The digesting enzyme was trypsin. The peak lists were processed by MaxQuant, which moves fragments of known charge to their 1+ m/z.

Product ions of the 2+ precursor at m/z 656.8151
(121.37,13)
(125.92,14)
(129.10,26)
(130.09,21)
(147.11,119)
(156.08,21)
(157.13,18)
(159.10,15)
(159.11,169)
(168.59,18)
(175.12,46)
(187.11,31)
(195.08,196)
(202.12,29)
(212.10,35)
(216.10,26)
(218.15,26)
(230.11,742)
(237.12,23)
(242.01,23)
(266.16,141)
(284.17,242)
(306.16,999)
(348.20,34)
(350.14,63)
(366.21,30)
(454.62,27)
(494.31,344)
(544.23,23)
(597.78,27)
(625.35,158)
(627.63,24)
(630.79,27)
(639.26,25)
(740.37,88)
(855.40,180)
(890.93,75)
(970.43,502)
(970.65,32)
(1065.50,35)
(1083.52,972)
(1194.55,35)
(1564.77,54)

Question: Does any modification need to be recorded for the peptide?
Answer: No modifications to list.

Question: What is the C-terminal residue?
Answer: Lysine, written K.

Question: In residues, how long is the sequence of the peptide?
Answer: 11 residues in total.

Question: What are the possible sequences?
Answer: TQLDDDMPIHK (secure)

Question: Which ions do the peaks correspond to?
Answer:
147.11  y1+
284.17  y2+
494.31  y4+
625.35  y5+
740.37  y6+
855.40  y7+
970.43  y8+
1083.52  y9+
230.11  b2+
129.10  y1-H2O+
130.09  y1-NH3+
266.16  y2-H2O+
1065.50  y9-H2O+
1194.55  y10-NH3+
597.78  y10-NH3++
212.10  b2-H2O+
202.12  a2+
348.20  int. PIH